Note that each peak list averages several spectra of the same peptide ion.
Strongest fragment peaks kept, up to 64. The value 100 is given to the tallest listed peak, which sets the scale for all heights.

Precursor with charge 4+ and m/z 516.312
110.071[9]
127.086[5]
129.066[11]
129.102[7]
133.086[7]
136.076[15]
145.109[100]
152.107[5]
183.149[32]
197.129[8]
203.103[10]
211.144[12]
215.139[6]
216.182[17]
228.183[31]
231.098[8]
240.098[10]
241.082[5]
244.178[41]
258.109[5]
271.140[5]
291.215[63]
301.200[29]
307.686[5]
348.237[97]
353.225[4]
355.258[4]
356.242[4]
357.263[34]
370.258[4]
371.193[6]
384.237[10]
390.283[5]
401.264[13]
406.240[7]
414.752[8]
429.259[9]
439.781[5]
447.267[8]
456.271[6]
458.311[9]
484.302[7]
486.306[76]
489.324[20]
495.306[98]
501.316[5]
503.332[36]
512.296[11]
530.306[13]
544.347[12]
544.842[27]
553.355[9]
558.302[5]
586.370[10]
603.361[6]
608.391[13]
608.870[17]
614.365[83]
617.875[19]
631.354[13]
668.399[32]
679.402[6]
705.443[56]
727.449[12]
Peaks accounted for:
m/z 291.22: y1
m/z 348.24: y2
m/z 495.31: y3
m/z 608.39: y4
m/z 705.44: y5
m/z 353.23: y5(2+)
m/z 489.32: y6(2+)
m/z 553.36: y7(2+)
m/z 617.88: y8(2+)
m/z 668.40: y9(2+)
m/z 244.18: b1
m/z 357.26: b2
m/z 486.31: b3
m/z 614.37: b4
m/z 727.45: b5
m/z 679.40: b9(2+)
m/z 544.84: y7-NH3(2+)
m/z 608.87: y8-H2O(2+)
m/z 216.18: a1
m/z 458.31: a3
m/z 586.37: a4
m/z 183.15: PI-CO internal
m/z 197.13: LT-H2O internal
m/z 203.10: TE-CO internal
m/z 211.14: PI internal
m/z 215.14: LT internal
m/z 231.10: TE internal
m/z 240.10: EQ-H2O internal
m/z 258.11: EQ internal
m/z 370.26: K[iTRAQ4plex]P internal
m/z 371.19: LEQ internal
m/z 401.26: QK[iTRAQ4plex] internal
m/z 512.30: EQK[iTRAQ4plex]-H2O internal
m/z 530.31: EQK[iTRAQ4plex] internal
m/z 631.35: TEQK[iTRAQ4plex] internal
m/z 145.11: tag ion
Top candidate: [iTRAQ4plex]-VLEQLTEQK[iTRAQ4plex]PIFGK[iTRAQ4plex]
P(correct): 99%
Mods: an iTRAQ 4-plex tag on the N-terminus, an iTRAQ 4-plex tag on K9 and an iTRAQ 4-plex tag on K14 | Elemental formula: C87[13C]9H160N21[15N]3O25 | Matched intensity: 79% | Cleavages seen: 13 of 13

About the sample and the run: Species: Plasmodium falciparum. Fragmentation method: HCD.